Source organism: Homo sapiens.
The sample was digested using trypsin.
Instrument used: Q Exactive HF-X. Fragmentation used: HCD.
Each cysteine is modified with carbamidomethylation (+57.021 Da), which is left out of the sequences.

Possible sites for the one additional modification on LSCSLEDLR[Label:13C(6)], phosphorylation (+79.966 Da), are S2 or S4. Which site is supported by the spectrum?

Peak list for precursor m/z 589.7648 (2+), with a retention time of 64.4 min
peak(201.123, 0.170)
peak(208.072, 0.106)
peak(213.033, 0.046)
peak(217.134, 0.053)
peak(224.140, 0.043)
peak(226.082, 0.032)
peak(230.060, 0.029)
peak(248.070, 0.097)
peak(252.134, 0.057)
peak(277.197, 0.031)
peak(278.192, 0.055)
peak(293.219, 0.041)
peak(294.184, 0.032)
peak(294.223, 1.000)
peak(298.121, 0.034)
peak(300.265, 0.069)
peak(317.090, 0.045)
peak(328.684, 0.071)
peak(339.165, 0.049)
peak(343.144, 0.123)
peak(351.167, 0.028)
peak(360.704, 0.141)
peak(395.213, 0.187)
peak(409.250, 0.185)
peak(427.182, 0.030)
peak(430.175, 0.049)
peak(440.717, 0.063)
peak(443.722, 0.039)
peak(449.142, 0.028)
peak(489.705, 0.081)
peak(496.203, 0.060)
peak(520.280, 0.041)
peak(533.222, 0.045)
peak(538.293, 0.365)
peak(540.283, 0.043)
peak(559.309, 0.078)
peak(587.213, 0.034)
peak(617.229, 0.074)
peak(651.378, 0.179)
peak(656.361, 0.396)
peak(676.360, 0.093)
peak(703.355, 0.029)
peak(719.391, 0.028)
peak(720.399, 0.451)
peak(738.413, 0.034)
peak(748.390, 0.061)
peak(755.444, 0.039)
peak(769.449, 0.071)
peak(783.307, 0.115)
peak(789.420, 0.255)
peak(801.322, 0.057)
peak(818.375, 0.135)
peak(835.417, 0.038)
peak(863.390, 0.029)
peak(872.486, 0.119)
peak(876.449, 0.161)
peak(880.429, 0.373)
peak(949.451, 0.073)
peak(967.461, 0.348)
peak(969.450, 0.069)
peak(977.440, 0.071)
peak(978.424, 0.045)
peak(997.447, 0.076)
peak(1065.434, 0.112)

The observation of b2 at 201.123, y7 2+ at 489.705 and y6 at 818.375 is consistent with S4 and inconsistent with S2. Modified at S4: LSCS[Phospho]LEDLR[Label:13C(6)].

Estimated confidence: 0.99
Explained peaks: {"201.12": "b2", "230.06": "SC-H2O internal", "248.07": "SC internal", "277.20": "y2-NH3", "294.22": "y2", "343.14": "b3-H2O", "360.70": "y6-H3PO4 2+", "409.25": "y3", "430.18": "b4-H3PO4", "440.72": "y7-H3PO4 2+", "489.71": "y7 2+", "520.28": "y4-H2O", "533.22": "y8 2+", "538.29": "y4", "651.38": "y5", "720.40": "y6-H3PO4", "818.38": "y6", "880.43": "y7-H3PO4", "967.46": "y8-H3PO4", "1065.43": "y8"}